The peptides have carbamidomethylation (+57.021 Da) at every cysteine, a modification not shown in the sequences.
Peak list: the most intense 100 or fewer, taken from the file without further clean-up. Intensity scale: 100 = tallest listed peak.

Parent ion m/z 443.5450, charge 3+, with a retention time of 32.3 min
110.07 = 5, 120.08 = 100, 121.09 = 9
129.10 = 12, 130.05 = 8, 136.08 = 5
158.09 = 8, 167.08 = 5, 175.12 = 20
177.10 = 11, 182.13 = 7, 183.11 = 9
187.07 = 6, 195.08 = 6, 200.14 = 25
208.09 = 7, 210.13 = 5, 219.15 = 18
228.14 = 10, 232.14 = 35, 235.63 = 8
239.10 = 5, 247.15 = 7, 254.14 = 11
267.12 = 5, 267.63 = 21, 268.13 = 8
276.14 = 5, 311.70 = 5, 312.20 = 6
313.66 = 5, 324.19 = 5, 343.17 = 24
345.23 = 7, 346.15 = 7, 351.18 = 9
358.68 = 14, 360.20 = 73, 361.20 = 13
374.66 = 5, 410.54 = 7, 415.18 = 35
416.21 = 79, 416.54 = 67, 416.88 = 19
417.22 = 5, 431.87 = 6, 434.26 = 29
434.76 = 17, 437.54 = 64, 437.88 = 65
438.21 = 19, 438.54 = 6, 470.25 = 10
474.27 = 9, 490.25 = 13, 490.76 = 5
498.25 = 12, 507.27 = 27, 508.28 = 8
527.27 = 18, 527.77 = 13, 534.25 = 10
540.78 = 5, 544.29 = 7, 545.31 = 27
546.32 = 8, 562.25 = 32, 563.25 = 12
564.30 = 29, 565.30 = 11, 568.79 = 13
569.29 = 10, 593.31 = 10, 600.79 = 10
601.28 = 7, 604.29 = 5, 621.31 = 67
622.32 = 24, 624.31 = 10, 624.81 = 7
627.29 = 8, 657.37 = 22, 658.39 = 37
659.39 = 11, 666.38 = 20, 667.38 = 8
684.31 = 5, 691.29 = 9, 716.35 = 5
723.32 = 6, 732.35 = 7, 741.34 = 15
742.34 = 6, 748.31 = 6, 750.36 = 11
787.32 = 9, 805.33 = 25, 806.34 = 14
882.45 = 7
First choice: QM[Oxidation]RFEGGFQGR 99%
Modified residues: oxidation on M2 | Elemental formula: C56H85N19O17S | Calculated mass: 1327.6092 Da | Bond coverage: 9 of 10 | Residues the ladder does not order: R3-F4
Assigned peaks: imm F = 120.08 | imm F isotope = 121.09 | y1-NH3 = 158.09 | y1 = 175.12 | internal EG = 187.07 | b3-NH3++ = 208.09 | y2 = 232.14 | y4++ = 254.14 | internal FQ = 276.14 | y3-NH3 = 343.17 | b5-NH3++ = 346.15 | y3 = 360.20 | y3 isotope = 361.20 | b6-NH3++ = 374.66 | b3-NH3 = 415.18 | prec-H2O+++ = 437.54 | prec-H2O+++ isotope = 437.88 | prec-H2O+++ 2nd isotope = 438.21 | prec-H2O+++ 3rd isotope = 438.54 | y4 = 507.27 | y4 isotope = 508.28 | y9++ = 527.27 | y9++ isotope = 527.77 | b4-NH3 = 562.25 | b4-NH3 isotope = 563.25 | y5 = 564.30 | y5 isotope = 565.30 | y10-CH4SO++ = 568.79 | y10-CH4SO++ isotope = 569.29 | y10++ = 600.79 | y10++ isotope = 601.28 | y6-NH3 = 604.29 | y6 = 621.31 | y6 isotope = 622.32 | b5-NH3 = 691.29 | y7-H2O = 732.35 | b6-NH3 = 748.31 | y7 = 750.36 | b7-NH3 = 805.33 | b7-NH3 isotope = 806.34

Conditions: Species: Homo sapiens. Proteins were cut into peptides with trypsin. Peptide fragmentation: HCD.